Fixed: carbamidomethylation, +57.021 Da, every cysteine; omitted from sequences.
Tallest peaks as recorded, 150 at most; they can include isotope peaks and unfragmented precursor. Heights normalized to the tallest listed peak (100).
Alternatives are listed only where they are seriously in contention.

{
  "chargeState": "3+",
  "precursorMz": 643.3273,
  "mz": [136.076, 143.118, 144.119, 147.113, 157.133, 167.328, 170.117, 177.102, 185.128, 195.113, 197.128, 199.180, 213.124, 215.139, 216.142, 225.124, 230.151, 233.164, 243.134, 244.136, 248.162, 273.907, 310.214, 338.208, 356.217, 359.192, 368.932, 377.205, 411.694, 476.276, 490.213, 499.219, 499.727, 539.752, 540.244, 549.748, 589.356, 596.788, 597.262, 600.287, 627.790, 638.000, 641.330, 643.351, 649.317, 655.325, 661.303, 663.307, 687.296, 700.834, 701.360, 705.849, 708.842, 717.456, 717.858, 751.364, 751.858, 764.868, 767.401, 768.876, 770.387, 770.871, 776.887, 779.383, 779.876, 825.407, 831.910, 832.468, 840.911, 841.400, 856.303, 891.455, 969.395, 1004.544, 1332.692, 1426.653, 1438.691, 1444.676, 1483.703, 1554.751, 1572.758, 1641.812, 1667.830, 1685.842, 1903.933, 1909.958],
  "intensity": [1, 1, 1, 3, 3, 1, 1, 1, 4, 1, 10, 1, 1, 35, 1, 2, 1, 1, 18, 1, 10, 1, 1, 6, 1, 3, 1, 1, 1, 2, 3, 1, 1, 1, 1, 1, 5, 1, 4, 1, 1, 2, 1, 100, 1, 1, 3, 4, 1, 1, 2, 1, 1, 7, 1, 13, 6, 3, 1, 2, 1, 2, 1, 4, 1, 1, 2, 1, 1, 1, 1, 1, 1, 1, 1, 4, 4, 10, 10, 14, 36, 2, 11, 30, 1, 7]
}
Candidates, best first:
#1 ELLAGFAGAEVDKLVETK and a calcium ion in place of two protons (+37.947 Da), position not fixed by the fragments (prob. 90%)
From protein: CipC protein (BJF96_g9364, A0AA44W9M4) | Species: Verticillium dahliae
Explained peaks:
mz,ion
147.113,y1
157.133,internal-LA-CO
185.128,internal-LA
215.139,a2
216.142,a2 M+1
225.124,b2-H2O
230.151,y2-H2O
243.134,b2
244.136,b2 M+1
248.162,y2
338.208,b3-H2O
356.217,b3
359.192,y3-H2O
377.205,y3
476.276,y4
589.356,y5
649.317,y12^2
661.303,b13-H2O^2
717.456,y6
717.858,b14-H2O^2
751.364,y14^2
831.910,b16-H2O^2
840.911,b16^2
891.455,y17-NH3^2
1483.703,y14-H2O
1554.751,y15-H2O
1572.758,y15
1667.830,y16-H2O
1685.842,y16

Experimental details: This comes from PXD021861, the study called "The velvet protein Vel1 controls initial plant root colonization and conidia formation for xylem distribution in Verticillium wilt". The sample was prepared from Verticillium dahliae JR2. Conditions of this sample: strain: JR2; material: mycelium; medium: potato dextrose medium; time: 72 h growth; extract: GFP-Trap affinity pull-down. Cleaved with trypsin. Run on Q Exactive HF. The peak lists were processed by MaxQuant, which moves fragments of known charge to their 1+ m/z.